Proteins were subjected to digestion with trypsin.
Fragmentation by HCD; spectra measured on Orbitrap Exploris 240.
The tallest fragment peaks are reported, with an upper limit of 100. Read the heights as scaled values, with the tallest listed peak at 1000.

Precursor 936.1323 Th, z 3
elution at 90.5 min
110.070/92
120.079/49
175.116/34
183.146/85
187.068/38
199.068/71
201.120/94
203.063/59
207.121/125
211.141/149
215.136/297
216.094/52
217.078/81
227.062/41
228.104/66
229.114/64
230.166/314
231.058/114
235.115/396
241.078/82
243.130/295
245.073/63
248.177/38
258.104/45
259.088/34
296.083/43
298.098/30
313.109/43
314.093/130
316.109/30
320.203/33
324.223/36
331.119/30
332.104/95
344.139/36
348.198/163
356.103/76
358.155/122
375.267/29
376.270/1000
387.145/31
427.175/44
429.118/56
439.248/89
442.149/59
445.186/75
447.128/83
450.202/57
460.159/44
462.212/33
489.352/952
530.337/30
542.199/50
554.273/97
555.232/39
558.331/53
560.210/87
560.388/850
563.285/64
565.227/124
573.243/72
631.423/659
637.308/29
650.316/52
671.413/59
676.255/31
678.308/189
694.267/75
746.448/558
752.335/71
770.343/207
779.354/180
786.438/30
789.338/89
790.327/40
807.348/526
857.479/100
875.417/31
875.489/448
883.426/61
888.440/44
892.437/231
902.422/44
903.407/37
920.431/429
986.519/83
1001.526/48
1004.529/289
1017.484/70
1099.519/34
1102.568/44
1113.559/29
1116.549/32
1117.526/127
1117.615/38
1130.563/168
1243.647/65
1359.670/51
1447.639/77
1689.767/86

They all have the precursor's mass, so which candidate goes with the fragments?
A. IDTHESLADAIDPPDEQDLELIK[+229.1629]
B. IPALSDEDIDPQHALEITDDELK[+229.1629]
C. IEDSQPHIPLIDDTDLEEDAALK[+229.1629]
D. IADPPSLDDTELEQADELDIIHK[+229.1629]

Candidate C.

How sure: near certain
Peak labels: H immonium 110.070 | int. IP-CO 183.146 | int. DA 187.068 | int. DT-H2O 199.068 | int. ID-CO 201.120 | int. DS 203.063 | int. PH-CO 207.121 | int. IP 211.141 | a2 215.136 | int. SQ 216.094 | int. DT 217.078 | int. ED-H2O 227.062 | int. ID 229.114 | cleaved tag 230.166 | int. DD 231.058 | int. PH 235.115 | int. EE-H2O 241.078 | b2 243.130 | int. ED 245.073 | int. DAA 258.104 | int. EE 259.088 | int. EDA-H2O 298.098 | int. DSQ-H2O 313.109 | int. EDS-H2O 314.093 | int. EDA 316.109 | int. IPL 324.223 | int. DSQ 331.119 | int. EDS 332.104 | int. IDD 344.139 | int. PHI 348.198 | b3 358.155 | y1 376.270 | int. EDAA 387.145 | b4-H2O 427.175 | int. PLID 439.248 | b4 445.186 | int. DDTD 447.128 | int. SQPH 450.202 | int. EDSQ 460.159 | y2 489.352 | int. PLIDD 554.273 | b5-H2O 555.232 | int. PHIPL 558.331 | y3 560.388 | b5 573.243 | y4 631.423 | int. PHIPLI 671.413 | y5 746.448 | a7 779.354 | b7-H2O 789.338 | b7-NH3 790.327 | b7 807.348 | y6-H2O 857.479 | y6 875.489 | a8 892.437 | b8-H2O 902.422 | b8-NH3 903.407 | b8 920.431 | y7-H2O 986.519 | y7 1004.529 | b9 1017.484 | a10 1102.568 | y8 1117.615 | b10 1130.563 | b11 1243.647 | b15 1689.767